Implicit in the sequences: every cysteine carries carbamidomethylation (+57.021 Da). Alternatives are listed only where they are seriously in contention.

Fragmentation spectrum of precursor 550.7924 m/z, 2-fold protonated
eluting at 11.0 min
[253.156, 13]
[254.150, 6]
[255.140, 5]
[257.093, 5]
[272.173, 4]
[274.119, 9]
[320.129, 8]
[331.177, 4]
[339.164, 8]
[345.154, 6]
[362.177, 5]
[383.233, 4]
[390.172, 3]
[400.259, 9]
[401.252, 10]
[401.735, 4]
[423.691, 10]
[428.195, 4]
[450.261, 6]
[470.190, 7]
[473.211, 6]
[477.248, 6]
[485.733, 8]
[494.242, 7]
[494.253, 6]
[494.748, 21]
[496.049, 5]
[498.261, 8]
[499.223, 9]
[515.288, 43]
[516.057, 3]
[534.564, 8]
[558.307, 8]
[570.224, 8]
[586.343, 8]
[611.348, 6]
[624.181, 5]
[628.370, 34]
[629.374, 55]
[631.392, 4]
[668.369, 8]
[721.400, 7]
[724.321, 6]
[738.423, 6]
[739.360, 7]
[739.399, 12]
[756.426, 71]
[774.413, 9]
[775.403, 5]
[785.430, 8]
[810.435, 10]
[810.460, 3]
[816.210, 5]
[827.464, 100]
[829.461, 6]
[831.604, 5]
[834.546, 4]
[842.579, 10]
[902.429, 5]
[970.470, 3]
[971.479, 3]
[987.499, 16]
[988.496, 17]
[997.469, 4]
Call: LCAQIDKPR
Certainty: very high, 99%
Precursor mass error: -9.6 ppm; Matched intensity: 54%; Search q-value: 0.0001; Neutral mass: 1099.570 Da; Termini: one end was not made by the enzyme; Residues the ladder does not order: P8-R9
Fragment assignments: 255.140 is y2-NH3, 272.173 is y2, 274.119 is b2, 345.154 is b3, 383.233 is y3-NH3, 400.259 is y3, 473.211 is b4, 485.733 is y8-NH3++, 494.253 is y8++, 498.261 is y4-NH3, 515.288 is y4, 611.348 is y5-NH3, 628.370 is y5, 738.423 is y6-H2O, 739.399 is y6-NH3, 756.426 is y6, 810.435 is y7-NH3, 827.464 is y7, 970.470 is y8-NH3, 971.479 is y8-NH3 isotope, 987.499 is y8, 988.496 is y8 isotope

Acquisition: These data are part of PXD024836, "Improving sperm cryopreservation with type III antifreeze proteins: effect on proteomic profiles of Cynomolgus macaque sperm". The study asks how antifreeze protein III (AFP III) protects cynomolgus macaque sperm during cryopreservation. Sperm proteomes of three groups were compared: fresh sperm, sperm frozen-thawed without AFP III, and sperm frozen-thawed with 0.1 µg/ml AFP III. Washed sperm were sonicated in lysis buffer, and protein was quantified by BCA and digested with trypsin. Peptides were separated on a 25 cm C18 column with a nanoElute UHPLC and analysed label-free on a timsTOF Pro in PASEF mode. Protease used: trypsin. The data come from timsTOF Pro.